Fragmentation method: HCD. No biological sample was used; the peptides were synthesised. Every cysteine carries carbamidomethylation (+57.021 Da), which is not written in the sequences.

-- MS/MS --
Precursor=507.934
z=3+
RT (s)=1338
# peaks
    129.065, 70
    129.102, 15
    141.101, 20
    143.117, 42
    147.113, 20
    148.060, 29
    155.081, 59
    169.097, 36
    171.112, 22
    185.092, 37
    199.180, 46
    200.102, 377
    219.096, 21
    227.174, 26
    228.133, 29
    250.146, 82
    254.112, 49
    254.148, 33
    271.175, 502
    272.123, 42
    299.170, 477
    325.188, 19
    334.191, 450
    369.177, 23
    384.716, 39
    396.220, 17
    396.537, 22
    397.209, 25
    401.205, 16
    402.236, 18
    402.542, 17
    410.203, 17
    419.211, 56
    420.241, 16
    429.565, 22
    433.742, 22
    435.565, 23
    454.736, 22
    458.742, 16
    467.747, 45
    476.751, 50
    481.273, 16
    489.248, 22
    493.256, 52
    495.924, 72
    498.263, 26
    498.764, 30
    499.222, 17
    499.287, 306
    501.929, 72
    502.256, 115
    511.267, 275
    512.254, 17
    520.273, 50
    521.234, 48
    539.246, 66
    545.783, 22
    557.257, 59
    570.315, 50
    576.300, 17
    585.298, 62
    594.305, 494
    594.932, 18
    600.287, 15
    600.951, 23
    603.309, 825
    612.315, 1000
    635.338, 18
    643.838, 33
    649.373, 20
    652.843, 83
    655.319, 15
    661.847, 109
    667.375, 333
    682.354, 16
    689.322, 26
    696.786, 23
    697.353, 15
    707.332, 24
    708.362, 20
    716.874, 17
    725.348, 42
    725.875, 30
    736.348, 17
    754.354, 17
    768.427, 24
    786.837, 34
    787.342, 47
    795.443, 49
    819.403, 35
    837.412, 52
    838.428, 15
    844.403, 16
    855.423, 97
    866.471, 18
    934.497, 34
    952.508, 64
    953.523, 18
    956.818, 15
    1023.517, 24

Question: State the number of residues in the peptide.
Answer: It contains 17 residues.

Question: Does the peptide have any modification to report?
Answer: No.

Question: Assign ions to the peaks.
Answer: y(1) = 147.11 | y(4) = 402.24 | y(5) = 499.29 | y(5)^2+ = 250.15 | y(6) = 570.32 | y(7) = 667.38 | y(7)^2+ = 334.19 | y(8) = 768.43 | y(8)^2+ = 384.72 | y(10) = 952.51 | y(10)^2+ = 476.75 | y(11)^2+ = 520.27 | y(13)^2+ = 612.32 | y(14)^2+ = 661.85 | y(16)^2+ = 725.88 | b(2) = 129.07 | b(3) = 200.10 | b(4) = 299.17 | b(5) = 396.22 | b(10) = 855.42 | b(12) = 1023.52 | y(1)-H2O = 129.10 | y(5)-H2O = 481.27 | y(7)-H2O = 649.37 | y(7)-H2O^2+ = 325.19 | y(9)-NH3 = 838.43 | y(10)-H2O = 934.50 | y(10)-H2O^2+ = 467.75 | y(11)-H2O^2+ = 511.27 | y(13)-H2O^2+ = 603.31 | y(14)-H2O^2+ = 652.84 | y(16)-H2O^2+ = 716.87 | b(10)-H2O = 837.41 | a(4) = 271.18 | precursor-H2O^3+ = 501.93 | precursor-NH3^3+ = 502.26 | internal PA-CO = 141.10 | internal AV-CO = 143.12 | internal PA = 169.10 | internal AV = 171.11 | internal PS = 185.09 | internal GAV = 228.13 | internal PSS-H2O = 254.11 | internal PSS = 272.12 | internal PSSP = 369.18 | internal PSSPST = 557.26

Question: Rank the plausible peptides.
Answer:
1. AGAVPSSPSTPAPPSAK - almost certain

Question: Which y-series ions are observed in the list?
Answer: y1, y4, y5, y6, y7, y8, y10, y11, y13, y14 and y16.